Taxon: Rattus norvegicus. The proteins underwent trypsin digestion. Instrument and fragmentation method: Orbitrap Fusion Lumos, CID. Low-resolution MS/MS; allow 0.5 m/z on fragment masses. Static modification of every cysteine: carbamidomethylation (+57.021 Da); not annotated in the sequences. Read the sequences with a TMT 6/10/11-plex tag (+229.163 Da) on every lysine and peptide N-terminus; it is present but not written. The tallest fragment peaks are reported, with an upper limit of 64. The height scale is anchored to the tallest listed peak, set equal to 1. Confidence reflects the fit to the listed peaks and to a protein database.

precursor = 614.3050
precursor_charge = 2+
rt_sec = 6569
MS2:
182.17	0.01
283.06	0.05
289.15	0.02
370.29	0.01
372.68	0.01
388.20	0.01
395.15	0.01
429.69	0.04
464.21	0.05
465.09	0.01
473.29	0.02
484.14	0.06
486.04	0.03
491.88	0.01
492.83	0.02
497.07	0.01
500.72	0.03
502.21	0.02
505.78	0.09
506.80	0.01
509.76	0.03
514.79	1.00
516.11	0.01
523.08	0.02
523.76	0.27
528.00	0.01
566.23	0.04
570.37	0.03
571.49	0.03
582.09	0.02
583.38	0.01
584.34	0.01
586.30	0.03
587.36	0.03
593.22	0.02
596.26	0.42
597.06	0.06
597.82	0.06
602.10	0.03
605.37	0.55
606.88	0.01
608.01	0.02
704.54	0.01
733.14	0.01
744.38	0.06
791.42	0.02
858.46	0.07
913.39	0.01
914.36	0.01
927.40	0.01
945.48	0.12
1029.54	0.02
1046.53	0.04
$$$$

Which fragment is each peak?
283.06 y2, 502.21 b3, 744.38 b5, 858.46 b6, 945.48 b7, 1046.53 b8, 596.26 y5-NH3, 605.37 prec-H2O++, 597.06 y5-NH3 iso1

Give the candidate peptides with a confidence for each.
ASNLENSTY, probability 0.99

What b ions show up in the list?
b3, b5, b6, b7 and b8.